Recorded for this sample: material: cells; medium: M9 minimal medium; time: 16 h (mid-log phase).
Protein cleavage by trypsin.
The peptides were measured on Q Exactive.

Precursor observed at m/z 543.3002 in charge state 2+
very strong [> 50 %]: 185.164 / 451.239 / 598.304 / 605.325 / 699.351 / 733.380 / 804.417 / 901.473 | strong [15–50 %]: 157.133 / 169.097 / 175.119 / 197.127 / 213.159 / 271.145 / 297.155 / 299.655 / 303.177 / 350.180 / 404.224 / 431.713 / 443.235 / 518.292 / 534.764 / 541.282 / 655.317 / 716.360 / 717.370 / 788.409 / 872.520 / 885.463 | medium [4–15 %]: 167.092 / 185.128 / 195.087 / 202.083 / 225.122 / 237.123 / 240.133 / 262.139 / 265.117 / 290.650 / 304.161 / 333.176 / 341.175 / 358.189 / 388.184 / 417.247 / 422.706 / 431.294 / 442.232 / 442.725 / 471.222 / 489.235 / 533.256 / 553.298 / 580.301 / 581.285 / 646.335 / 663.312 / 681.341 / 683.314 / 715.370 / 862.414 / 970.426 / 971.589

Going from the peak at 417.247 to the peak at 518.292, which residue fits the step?
The gap comes to 101.045. The residue that fits is threonine (T), residue mass 101.048.

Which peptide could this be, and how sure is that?
LAPAQSTLER, probability 99%

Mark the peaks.
804.417 is y7, 451.239 is y8^2, 733.380 is y6, 605.325 is y5, 901.473 is y8, 175.119 is y1, 297.155 is PAQ internal, 157.133 is a2, 716.360 is y6-NH3, 518.292 is y4, 185.128 is b2, 240.133 is APA internal, 442.725 is y8-NH3^2, 304.161 is y2, 442.232 is y8-H2O^2, 388.184 is AQST internal, 417.247 is y3, 358.189 is y6-H2O^2, 715.370 is y6-H2O

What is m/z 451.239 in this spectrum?
The peak at m/z 451.239 is y8^2: the last 8 residues (PAQSTLER), charge 2+.

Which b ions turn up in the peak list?
b2.

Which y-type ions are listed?
y1, y2, y3, y4, y5, y6, y7 and y8.

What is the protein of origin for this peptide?
Alpha-2-macroglobulin homolog (PA4489, Q9HVT2), residues 1280 to 1289.